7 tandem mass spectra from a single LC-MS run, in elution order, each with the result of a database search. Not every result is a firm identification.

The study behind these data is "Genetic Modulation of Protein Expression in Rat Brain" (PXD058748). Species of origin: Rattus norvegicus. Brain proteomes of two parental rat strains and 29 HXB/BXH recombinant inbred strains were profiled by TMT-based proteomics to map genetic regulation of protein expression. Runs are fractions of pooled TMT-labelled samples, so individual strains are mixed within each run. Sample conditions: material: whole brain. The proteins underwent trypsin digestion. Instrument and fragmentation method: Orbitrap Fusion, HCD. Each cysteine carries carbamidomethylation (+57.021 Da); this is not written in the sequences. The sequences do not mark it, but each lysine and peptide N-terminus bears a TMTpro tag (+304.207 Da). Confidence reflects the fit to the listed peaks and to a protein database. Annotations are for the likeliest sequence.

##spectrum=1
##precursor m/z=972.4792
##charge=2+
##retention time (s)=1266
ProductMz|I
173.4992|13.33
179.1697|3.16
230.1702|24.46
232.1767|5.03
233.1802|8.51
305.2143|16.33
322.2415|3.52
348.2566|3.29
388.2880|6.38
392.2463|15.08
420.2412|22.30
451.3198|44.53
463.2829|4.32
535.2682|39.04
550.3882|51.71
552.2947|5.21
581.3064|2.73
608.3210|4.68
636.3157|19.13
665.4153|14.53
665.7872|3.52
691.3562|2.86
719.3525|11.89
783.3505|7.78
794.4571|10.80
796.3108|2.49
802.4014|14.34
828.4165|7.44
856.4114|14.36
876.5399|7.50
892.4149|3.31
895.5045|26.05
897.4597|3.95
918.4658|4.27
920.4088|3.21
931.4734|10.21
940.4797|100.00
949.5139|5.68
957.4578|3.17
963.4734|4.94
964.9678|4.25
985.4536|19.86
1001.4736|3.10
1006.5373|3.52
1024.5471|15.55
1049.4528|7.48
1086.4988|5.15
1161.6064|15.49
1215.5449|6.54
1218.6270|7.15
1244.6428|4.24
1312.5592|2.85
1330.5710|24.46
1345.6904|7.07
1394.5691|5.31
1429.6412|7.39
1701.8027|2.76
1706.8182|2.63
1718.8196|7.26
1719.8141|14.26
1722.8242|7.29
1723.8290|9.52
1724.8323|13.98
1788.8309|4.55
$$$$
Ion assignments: 451.3198: y1 | 550.3882: y2 | 665.4153: y3 | 794.4571: y4 | 895.5045: y5 | 1024.5471: y6 | 1161.6064: y7 | 581.3064: y7 2+ | 420.2412: b1 | 535.2682: b2 | 636.3157: b3 | 783.3505: b4 | 920.4088: b5 | 1049.4528: b6 | 1394.5691: b9 | 1006.5373: y6-H2O | 1244.6428: y8-CH4SO | 1345.6904: y9-CH4SO | 719.3525: b4-CH4SO | 856.4114: b5-CH4SO | 985.4536: b6-CH4SO | 1086.4988: b7-CH4SO | 1215.5449: b8-CH4SO | 1330.5710: b9-CH4SO | 1429.6412: b10-CH4SO | 392.2463: a1 | 608.3210: a3 | 892.4149: a5 | 940.4797: prec-CH4SO 2+ | 963.4734: prec-H2O 2+ | 305.2143: cleaved tag
Candidates:
* DDTM(ox)HETEDVK (prob. 99%)
Modifications: oxidation on M4

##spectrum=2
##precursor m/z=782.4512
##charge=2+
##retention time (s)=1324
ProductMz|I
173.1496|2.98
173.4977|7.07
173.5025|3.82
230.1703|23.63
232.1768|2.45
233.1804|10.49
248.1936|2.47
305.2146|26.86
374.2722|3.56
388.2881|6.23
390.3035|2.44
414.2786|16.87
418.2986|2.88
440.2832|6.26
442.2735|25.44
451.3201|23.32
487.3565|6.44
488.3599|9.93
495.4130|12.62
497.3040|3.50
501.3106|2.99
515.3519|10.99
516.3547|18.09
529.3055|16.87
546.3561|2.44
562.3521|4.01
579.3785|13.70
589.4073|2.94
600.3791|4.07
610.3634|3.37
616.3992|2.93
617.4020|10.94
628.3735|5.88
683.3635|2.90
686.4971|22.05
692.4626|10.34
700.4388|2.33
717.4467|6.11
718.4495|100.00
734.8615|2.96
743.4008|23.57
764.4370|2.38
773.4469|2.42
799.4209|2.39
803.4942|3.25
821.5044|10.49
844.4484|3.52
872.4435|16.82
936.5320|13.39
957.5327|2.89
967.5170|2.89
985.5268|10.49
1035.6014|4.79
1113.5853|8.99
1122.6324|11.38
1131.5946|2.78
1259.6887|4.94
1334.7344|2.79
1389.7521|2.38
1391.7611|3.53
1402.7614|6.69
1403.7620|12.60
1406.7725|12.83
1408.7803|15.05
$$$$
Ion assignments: 451.3201: y1 | 579.3785: y2 | 692.4626: y3 | 821.5044: y4 | 936.5320: y5 | 1035.6014: y6 | 1122.6324: y7 | 442.2735: b1 | 529.3055: b2 | 628.3735: b3 | 743.4008: b4 | 872.4435: b5 | 985.5268: b6 | 1113.5853: b7 | 562.3521: y2-NH3 | 803.4942: y4-H2O | 610.3634: b3-H2O | 967.5170: b6-H2O | 414.2786: a1 | 501.3106: a2 | 600.3791: a3 | 844.4484: a5 | 957.5327: a6 | 773.4469: prec-H2O 2+ | 305.2146: cleaved tag
Candidates:
* HSVDELQK (prob. 99%)
Modifications: only the fixed ones

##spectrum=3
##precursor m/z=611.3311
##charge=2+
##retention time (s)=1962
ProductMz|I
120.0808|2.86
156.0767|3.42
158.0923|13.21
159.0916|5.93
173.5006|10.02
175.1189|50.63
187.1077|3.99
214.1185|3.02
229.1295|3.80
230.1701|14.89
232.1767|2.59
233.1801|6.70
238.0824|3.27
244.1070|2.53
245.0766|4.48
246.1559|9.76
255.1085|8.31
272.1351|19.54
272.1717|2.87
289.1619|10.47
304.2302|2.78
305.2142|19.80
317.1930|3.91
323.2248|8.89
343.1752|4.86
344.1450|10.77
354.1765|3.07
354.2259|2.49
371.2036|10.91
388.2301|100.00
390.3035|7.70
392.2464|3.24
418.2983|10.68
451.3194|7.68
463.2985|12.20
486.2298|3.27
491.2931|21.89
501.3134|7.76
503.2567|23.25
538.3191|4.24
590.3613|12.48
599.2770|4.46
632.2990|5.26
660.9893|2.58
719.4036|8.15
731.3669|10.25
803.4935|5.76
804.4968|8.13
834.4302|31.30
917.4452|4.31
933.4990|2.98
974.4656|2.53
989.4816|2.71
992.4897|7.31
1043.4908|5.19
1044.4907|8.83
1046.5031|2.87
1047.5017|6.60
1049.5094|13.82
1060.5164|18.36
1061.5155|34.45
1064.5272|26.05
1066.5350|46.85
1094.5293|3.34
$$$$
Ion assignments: 175.1189: y1 | 289.1619: y2 | 388.2301: y3 | 503.2567: y4 | 632.2990: y5 | 731.3669: y6 | 491.2931: b1 | 590.3613: b2 | 719.4036: b3 | 834.4302: b4 | 933.4990: b5 | 158.0923: y1-NH3 | 272.1351: y2-NH3 | 371.2036: y3-NH3 | 486.2298: y4-NH3 | 463.2985: a1 | 214.1185: internal VN | 245.0766: internal ED | 344.1450: internal VED | 159.0916: immonium W | 305.2142: cleaved tag
Candidates:
* WVEDVNR (prob. 90%)
Modifications: only the fixed ones; Species: Rattus norvegicus

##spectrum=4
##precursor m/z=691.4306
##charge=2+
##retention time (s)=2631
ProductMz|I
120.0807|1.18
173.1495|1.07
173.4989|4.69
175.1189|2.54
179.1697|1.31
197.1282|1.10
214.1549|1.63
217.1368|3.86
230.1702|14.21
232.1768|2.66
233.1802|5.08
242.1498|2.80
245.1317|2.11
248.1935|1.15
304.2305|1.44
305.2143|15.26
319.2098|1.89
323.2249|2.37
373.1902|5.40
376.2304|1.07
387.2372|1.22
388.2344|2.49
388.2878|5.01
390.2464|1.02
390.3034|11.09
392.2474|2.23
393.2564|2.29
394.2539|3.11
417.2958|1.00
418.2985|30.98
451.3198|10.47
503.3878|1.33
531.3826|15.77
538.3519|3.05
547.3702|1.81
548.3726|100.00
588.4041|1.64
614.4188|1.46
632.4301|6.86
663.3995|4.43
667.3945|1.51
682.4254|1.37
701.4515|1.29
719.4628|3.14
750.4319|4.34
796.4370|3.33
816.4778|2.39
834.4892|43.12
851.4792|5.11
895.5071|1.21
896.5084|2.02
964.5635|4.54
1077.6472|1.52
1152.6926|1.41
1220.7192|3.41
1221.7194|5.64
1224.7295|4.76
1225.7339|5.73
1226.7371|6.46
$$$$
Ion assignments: 451.3198: y1 | 548.3726: y2 | 663.3995: y3 | 750.4319: y4 | 851.4792: y5 | 964.5635: y6 | 418.2985: b1 | 531.3826: b2 | 632.4301: b3 | 719.4628: b4 | 834.4892: b5 | 614.4188: b3-H2O | 701.4515: b4-H2O | 816.4778: b5-H2O | 390.3034: a1 | 503.3878: a2 | 682.4254: prec-H2O 2+ | 305.2143: cleaved tag
Candidates:
* LLTSDPK (prob. 90%)
Modifications: only the fixed ones; Species: Rattus norvegicus

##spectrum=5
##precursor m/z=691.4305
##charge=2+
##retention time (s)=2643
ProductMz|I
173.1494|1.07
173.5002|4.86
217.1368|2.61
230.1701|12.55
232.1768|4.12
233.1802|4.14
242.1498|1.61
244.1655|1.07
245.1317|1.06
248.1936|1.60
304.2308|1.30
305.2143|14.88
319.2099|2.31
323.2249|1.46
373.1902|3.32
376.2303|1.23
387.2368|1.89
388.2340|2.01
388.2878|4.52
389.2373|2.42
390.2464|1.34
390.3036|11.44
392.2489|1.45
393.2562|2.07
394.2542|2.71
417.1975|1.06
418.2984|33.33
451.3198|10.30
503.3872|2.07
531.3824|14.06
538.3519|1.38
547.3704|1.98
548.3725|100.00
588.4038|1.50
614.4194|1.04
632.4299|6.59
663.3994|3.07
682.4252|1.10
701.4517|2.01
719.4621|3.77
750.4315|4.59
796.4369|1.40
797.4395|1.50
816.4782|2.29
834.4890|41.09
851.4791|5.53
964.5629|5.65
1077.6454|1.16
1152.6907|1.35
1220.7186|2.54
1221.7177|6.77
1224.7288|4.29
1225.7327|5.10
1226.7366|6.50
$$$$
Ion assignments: 451.3198: y1 | 548.3725: y2 | 663.3994: y3 | 750.4315: y4 | 851.4791: y5 | 964.5629: y6 | 418.2984: b1 | 531.3824: b2 | 632.4299: b3 | 719.4621: b4 | 834.4890: b5 | 614.4194: b3-H2O | 701.4517: b4-H2O | 816.4782: b5-H2O | 390.3036: a1 | 503.3872: a2 | 682.4252: prec-H2O 2+ | 417.1975: internal LTSD | 305.2143: cleaved tag
Candidates:
* LLTSDPK (prob. 90%)
Modifications: only the fixed ones; Species: Rattus norvegicus

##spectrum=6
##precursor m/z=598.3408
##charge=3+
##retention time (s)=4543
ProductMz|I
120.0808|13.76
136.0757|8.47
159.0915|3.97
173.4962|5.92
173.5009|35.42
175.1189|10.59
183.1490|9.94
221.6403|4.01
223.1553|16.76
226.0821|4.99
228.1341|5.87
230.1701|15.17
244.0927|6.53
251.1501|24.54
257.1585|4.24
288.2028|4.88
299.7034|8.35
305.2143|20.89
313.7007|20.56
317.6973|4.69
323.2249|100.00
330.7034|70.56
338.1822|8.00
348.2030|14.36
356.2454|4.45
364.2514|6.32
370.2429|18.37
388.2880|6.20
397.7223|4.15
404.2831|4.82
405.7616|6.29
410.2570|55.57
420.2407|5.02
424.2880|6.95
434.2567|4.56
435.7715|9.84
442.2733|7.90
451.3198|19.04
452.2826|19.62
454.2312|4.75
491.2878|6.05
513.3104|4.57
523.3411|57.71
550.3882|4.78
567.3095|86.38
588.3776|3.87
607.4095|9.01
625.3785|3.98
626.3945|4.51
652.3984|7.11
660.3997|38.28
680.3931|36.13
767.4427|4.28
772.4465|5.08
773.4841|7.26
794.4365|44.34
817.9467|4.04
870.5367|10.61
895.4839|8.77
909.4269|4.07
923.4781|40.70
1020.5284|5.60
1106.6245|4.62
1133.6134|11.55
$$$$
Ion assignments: nothing assigned
Candidates: none found

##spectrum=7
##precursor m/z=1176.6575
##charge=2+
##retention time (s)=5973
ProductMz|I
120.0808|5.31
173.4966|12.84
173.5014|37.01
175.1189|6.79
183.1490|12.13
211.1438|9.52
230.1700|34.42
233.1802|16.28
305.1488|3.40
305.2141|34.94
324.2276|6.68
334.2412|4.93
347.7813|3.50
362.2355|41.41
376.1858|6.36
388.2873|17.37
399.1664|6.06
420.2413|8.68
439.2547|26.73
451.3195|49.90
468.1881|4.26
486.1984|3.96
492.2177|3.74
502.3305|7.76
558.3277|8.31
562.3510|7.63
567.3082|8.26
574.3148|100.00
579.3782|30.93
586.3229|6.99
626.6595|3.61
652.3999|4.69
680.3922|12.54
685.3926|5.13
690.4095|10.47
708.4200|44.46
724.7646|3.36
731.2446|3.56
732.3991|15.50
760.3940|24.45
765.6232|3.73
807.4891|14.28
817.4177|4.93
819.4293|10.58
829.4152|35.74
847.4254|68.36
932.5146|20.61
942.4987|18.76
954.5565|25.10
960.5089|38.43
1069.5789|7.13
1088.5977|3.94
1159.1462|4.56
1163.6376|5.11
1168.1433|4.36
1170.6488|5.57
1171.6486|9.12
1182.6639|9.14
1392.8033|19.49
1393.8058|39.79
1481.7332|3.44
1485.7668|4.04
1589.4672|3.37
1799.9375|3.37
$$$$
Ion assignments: 451.3195: y1 | 579.3782: y2 | 708.4200: y3 | 807.4891: y4 | 954.5565: y5 | 1069.5789: y6 | 1182.6639: y7 | 1392.8033: y9 | 362.2355: b1 | 574.3148: b3 | 760.3940: b4 | 847.4254: b5 | 960.5089: b6 | 1170.6488: b8 | 562.3510: y2-NH3 | 690.4095: y3-H2O | 829.4152: b5-H2O | 942.4987: b6-H2O | 334.2412: a1 | 732.3991: a4 | 819.4293: a5 | 932.5146: a6 | 1168.1433: prec-NH3 2+ | 183.1490: internal IP-CO | 211.1438: internal IP | 324.2276: internal IPI | 376.1858: internal LDF | 399.1664: internal PDW | 439.2547: internal PILD | 486.1984: internal PDWS | 586.3229: internal PILDF | 685.3926: internal PILDFV | 120.0808: immonium F | 305.2141: cleaved tag
Candidates:
* GPDWSIPILDFVEQK (prob. 99%)
Modifications: only the fixed ones